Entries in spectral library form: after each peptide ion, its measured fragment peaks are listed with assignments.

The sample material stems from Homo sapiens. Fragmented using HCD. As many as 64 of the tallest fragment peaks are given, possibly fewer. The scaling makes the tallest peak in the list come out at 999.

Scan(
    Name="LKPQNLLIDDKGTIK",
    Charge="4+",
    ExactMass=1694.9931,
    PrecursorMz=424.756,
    masses=[110.072,120.081,129.103,130.086,147.113,185.165,199.181,200.140,201.124,226.120,227.176,229.118,230.129,242.187,244.167,253.154,258.124,278.638,282.662,291.176,325.206,331.198,333.720,339.204,340.136,340.169,352.197,361.199,381.747,388.712,418.268,420.501,420.749,443.736,445.254,453.248,479.938,480.276,481.781,485.613,485.949,493.271,501.796,510.293,522.636,522.970,528.312,528.646,544.312,546.365,548.790,558.337,558.841,564.314,577.274,581.341,584.264,661.389,677.400,694.424,719.912,773.380,776.416,889.503],
    heights=[114,376,999,150,268,116,350,90,151,150,163,100,49,152,51,50,91,203,57,90,129,651,185,122,85,63,131,57,160,313,135,109,278,106,950,148,103,165,100,463,627,119,740,709,121,141,384,729,49,115,223,149,150,155,136,284,112,109,93,152,55,141,448,144],
    assignment=["","","y1-H2O","y1-NH3","y1","","LL-CO internal","","y4-NH3 2+","PQ internal","LL internal","ID internal","","b2","","","","","b5-NH3 2+","b5 2+","","y6 2+","","b6-NH3 2+","","","","","","y7 2+","y4","precursor-NH3 4+","","","y8 2+","PQNL internal","","","","y13 3+","y13 3+ isotope","","y9 2+","","","","y14 3+","y14 3+ isotope","","y5","","y10 2+","y10 2+ isotope","b5-NH3","","b5","","y6","b6-NH3","b6","","","y7","y8"]
)
How sure: confident